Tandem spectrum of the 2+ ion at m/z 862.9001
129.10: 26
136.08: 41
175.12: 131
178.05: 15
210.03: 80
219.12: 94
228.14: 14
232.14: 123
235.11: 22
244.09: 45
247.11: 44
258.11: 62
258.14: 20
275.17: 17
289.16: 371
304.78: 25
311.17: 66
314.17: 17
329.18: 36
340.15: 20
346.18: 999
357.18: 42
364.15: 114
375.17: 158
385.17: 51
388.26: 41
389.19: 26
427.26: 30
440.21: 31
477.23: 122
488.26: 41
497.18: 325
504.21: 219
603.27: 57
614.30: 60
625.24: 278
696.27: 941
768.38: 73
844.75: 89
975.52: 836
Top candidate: M[+15.9949]VQEVAELIAGAC[+47.9847]GGGR (confidence 90%)
Mods: oxidation on M1 and trioxidation on C13 | Formula: C68H117N21O27S2 | Matched intensity: 67% | Backbone bonds with an ion: 10 of 16 | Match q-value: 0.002 | Organism: Chlamydomonas reinhardtii | Observed mass: 1723.786 Da
Ions assigned:
| m/z | ion |
|---|---|
| 175.12 | y1 |
| 219.12 | a2 |
| 228.14 | int(VQ) |
| 232.14 | y2 |
| 247.11 | b2 |
| 258.11 | int(QE) |
| 289.16 | y3 |
| 311.17 | b3-CH4SO |
| 314.17 | int(AEL) |
| 346.18 | y4 |
| 357.18 | int(VQE) |
| 375.17 | b3 |
| 497.18 | y5 |
| 504.21 | b4 |
| 625.24 | y7 |
| 696.27 | y8 |

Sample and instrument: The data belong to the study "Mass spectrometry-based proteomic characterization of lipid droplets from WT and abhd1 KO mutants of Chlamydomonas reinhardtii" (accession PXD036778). Sampled organism(s): Chlamydomonas reinhardtii. Experimental condition: material: isolated lipid droplets; treatment: nitrogen starvation; genotype: abhd1-1 knockout. Digestion of the proteins employed trypsin. Instrument | Q Exactive HF.